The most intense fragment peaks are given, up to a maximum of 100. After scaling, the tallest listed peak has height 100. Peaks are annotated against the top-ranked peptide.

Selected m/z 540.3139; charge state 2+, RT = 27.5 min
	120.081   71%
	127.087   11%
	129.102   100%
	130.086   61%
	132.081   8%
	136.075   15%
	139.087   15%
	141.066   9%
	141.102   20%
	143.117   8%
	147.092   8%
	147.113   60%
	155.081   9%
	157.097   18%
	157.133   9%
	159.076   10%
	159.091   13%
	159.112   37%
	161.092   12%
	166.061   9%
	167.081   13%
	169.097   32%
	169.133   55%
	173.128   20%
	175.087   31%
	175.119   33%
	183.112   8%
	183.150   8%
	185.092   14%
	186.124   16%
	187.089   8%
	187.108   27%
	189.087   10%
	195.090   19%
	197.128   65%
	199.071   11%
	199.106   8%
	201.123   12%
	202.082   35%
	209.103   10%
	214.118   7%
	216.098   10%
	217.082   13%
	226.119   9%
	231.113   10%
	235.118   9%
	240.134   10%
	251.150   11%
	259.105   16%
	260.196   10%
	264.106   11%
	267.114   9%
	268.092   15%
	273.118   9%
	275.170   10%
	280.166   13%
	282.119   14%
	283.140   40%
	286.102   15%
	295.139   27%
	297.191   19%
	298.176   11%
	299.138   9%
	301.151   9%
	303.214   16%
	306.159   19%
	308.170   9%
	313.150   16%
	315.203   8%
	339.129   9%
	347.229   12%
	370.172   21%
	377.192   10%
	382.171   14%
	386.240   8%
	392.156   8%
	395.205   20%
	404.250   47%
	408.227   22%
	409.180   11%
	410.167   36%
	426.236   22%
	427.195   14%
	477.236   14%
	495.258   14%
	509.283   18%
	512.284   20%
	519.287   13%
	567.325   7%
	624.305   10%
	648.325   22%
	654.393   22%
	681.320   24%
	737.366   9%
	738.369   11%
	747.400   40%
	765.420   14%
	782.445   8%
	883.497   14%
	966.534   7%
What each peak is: 147.113 -> y1, 260.196 -> y2, 347.229 -> y3, 404.250 -> y4, 654.393 -> y6, 782.445 -> y7, 883.497 -> y8, 197.128 -> b2, 298.176 -> b3, 426.236 -> b4, 129.102 -> y1-18, 130.086 -> y1-17, 386.240 -> y4-18, 765.420 -> y7-17, 280.166 -> b3-18, 408.227 -> b4-18, 169.133 -> a2, 282.119 -> internal HGS, 308.170 -> internal LHG, 395.205 -> internal LHGS
Possible identities:
  [Delta:H(2)C(2)]-LGTQLHGSLK (0.80)
  other (0.20)
Neutral mass: 1078.613 Da

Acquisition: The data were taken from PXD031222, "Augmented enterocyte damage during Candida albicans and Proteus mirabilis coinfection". The study's record names Candida albicans and Proteus mirabilis HI4320. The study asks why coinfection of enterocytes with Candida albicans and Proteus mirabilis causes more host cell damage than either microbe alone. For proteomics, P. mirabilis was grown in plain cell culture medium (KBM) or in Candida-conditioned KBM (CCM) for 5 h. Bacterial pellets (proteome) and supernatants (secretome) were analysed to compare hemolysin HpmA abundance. Sample conditions: strain: HI4320; medium: KBM cell culture medium; treatment: none (unconditioned medium); time: 5 h. Protease for the digest: trypsin. For these measurements the instrument was Q Exactive HF.